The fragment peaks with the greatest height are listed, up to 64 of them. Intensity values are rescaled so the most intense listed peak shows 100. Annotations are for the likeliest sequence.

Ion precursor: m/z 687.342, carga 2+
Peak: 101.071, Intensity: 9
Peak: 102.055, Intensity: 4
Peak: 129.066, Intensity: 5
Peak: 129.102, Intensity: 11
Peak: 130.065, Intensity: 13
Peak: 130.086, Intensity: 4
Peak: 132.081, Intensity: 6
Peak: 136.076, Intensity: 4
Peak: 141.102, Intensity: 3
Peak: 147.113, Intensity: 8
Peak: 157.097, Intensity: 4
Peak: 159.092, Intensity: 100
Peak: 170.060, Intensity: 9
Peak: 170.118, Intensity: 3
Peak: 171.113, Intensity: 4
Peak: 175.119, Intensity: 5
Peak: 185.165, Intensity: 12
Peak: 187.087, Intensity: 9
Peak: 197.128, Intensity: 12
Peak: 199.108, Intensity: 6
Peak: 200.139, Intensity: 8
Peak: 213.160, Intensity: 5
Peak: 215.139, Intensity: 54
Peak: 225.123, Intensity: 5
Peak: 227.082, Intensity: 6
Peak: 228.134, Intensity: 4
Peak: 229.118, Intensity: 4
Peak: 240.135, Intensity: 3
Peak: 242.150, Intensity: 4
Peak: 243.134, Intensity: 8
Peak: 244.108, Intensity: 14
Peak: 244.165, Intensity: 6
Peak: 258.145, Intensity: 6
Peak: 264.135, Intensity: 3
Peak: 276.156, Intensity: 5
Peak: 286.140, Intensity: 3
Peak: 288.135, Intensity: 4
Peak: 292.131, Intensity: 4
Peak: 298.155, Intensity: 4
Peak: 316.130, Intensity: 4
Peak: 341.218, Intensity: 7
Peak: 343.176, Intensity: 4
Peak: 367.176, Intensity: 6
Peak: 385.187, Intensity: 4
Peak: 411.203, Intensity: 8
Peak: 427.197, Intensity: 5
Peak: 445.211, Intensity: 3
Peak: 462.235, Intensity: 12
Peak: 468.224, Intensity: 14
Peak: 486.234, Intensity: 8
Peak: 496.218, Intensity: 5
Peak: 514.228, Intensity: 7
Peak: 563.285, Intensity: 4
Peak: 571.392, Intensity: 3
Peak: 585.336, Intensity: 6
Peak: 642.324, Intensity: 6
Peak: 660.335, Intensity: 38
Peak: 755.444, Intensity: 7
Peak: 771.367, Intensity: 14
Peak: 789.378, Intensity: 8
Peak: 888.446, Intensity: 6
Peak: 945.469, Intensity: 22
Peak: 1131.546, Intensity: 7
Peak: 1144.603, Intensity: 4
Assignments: 147.113 y1; 276.156 y2; 462.235 y3; 563.285 y4; 660.335 y5; 789.378 y6; 888.446 y7; 945.469 y8; 1131.546 y9; 243.134 b2; 486.234 b4; 129.102 y1-H2O; 130.086 y1-NH3; 258.145 y2-H2O; 445.211 y3-NH3; 642.324 y5-H2O; 771.367 y6-H2O; 225.123 b2-H2O; 411.203 b3-H2O; 468.224 b4-H2O; 102.055 a1; 215.139 a2; 157.097 internal-GV; 171.113 internal-PT-CO; 199.108 internal-PT; 229.118 internal-VE; 244.108 internal-WG; 286.140 internal-GVE; 288.135 internal-TW; 316.130 internal-WE; 343.176 internal-WGV; 367.176 internal-PTW-H2O; 385.187 internal-PTW; 514.228 internal-EPTW; 159.092 imm W
Possible sequences:
1. EIWGVEPTWEK	99%
Formula: C65H92N14O19; Matched intensity: 71%; Bond coverage: 9 of 10; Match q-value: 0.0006; Precursor neutral mass: 1372.669 Da; Order not fixed by the main ion series: E1-I2

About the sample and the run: Protein cleavage by trypsin. Acquisition details: instrument Q Exactive Plus, fragmentation HCD.